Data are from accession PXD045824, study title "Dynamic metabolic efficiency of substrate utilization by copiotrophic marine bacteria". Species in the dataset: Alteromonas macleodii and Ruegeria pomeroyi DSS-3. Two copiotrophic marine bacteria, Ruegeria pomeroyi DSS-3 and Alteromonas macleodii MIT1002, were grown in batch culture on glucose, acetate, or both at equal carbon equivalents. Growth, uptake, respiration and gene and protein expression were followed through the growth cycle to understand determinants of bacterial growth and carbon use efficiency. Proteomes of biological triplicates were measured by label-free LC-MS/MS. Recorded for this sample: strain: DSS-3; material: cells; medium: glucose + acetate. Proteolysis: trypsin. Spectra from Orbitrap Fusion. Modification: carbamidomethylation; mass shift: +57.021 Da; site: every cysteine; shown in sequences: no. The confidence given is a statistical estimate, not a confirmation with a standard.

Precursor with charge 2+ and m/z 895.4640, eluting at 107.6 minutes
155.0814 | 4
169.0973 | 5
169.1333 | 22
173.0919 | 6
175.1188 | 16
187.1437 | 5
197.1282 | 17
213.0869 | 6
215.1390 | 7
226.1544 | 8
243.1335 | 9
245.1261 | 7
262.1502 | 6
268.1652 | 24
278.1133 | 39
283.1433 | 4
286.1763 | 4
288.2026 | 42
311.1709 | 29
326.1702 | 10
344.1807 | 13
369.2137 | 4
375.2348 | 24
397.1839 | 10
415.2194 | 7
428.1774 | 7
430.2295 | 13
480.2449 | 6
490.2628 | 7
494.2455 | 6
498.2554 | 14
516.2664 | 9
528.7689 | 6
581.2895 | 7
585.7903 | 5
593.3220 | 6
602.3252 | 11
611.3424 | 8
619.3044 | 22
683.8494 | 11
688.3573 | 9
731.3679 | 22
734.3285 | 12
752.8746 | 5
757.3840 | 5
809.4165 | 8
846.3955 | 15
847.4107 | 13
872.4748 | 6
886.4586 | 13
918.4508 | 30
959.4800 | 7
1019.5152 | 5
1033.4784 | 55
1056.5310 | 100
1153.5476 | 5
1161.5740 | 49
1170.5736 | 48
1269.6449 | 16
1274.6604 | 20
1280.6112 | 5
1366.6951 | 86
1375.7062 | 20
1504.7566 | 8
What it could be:
1. ATLETLKDALDEDISR 99%
Molecular formula: C75H128N20O30
Error: +1.6 ppm
Matched intensity: 42%
Bonds covered: 14 of 15
Protein: Precorrin-4 C11-methyltransferase (cobM, Q5LPH7)
Taxon: Ruegeria pomeroyi
Neutral mass: 1788.913 Da
Fragment annotation: 1033.4784: y9; 1161.5740: y10; 918.4508: y8; 268.1652: b3-H2O; 375.2348: y3; 619.3044: y5; 1375.7062: y12; 1274.6604: y11; 175.1188: y1; 498.2554: b5-H2O; 847.4107: y7; 886.4586: precursor-H2O++; 344.1807: internal TLE; 734.3285: y6; 326.1702: internal TLE-H2O; 516.2664: b5; 688.3573: y12++; 809.4165: y14++; 1504.7566: y13; 611.3424: b6-H2O; 490.2628: y4; 581.2895: y10++; 415.2194: b4; 245.1261: y2-NH3; 872.4748: b8; 173.0919: b2; 262.1502: y2; 752.8746: y13++; 155.0814: b2-H2O; 286.1763: b3
Apparently also in the isolation window: GGYFPVNPIDEAQDLR/2 at m/z 895.94, with 278.1133: b3; 288.2026: y2; 602.3252: y5; 731.3679: y6; 846.3955: y7; 959.4800: y8; 1056.5310: y9; 1170.5736: y10; 1269.6449: y11; 1366.6951: y12